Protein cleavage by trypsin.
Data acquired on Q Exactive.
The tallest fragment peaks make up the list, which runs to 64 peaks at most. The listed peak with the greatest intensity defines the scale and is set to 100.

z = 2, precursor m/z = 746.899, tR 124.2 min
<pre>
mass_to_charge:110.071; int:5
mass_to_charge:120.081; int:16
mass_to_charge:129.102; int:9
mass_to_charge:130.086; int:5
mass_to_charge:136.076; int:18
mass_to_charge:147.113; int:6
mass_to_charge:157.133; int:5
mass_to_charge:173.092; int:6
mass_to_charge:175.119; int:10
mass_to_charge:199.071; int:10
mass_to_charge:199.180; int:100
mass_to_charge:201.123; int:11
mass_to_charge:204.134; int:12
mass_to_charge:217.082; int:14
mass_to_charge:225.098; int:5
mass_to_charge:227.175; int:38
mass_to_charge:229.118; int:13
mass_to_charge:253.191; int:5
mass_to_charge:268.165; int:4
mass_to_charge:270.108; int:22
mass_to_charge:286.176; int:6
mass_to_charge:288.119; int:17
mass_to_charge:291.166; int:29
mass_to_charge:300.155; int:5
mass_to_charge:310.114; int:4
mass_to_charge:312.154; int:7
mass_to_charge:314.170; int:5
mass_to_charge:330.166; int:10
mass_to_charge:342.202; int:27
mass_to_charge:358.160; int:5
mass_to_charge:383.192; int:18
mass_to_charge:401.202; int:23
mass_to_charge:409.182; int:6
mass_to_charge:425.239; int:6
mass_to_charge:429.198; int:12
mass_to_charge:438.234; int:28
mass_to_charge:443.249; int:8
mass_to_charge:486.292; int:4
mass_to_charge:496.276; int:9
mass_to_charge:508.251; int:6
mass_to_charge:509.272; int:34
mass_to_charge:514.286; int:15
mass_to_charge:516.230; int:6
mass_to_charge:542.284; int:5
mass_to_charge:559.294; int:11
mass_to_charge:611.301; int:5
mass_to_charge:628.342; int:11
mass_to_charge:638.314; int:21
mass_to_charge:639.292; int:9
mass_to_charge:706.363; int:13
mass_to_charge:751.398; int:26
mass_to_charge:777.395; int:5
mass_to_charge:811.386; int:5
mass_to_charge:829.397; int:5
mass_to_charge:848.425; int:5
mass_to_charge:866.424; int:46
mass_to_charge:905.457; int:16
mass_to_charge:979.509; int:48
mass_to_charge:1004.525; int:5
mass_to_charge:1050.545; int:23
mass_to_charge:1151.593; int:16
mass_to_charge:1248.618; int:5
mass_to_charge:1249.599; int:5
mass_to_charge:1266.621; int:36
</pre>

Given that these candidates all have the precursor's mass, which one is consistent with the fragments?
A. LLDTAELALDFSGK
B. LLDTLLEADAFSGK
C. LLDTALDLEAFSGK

C = LLDTALDLEAFSGK. Ion matches (b and y): 12 for A, 11 for B and 16 for C.

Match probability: 0.99
Identified fragments:
147.113: y1
204.134: y2
291.166: y3
438.234: y4
509.272: y5
638.314: y6
751.398: y7
866.424: y8
979.509: y9
1050.545: y10
1151.593: y11
1266.621: y12
227.175: b2
342.202: b3
443.249: b4
514.286: b5
129.102: y1-18
130.086: y1-17
1248.618: y12-18
1249.599: y12-17
425.239: b4-18
496.276: b5-18
199.180: a2
486.292: a5
173.092: int TA
199.071: int DT-18
201.123: int LD-28
217.082: int DT
229.118: int LD
268.165: int TAL-18
270.108: int DTA-18
286.176: int TAL
288.119: int DTA
300.155: int ALD
312.154: int LDT-18
314.170: int LEA
330.166: int LDT
358.160: int DLE
401.202: int LDTA
429.198: int DLEA
120.081: imm F